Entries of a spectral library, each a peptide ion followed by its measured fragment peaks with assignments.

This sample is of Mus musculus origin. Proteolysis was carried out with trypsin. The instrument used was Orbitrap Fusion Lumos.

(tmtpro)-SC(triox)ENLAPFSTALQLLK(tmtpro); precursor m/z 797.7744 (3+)
120.080 [176] = imm F
136.075 [112]
217.133 [244] = internal-PF-CO
230.170 [136]
242.149 [78] = internal-LQ
245.128 [175] = internal-PF
305.214 [151] = cleaved tag
314.149 [158] = internal-PFS-H2O
332.160 [119] = internal-PFS
388.287 [77]
392.246 [309] = b1
397.186 [244]
415.197 [141]
435.288 [415]
450.208 [71]
451.319 [999] = y1
468.223 [80]
486.233 [117]
504.244 [60] = internal-PFSTA
543.239 [159] = b2
564.403 [658] = y2
590.309 [399]
590.382 [109]
598.387 [90]
644.287 [80] = a3
672.282 [625] = b3
677.487 [313] = y3
732.419 [90]
741.303 [91]
758.329 [135] = a4
768.313 [86] = b4-H2O
786.324 [419] = b4
788.519 [107] = y4-NH3
805.545 [173] = y4
881.396 [65] = b5-H2O
899.407 [793] = b5
918.628 [77] = y5
929.535 [59]
953.419 [88] = b6-NH3
970.444 [240] = b6
Estimated confidence: fairly confident, 90%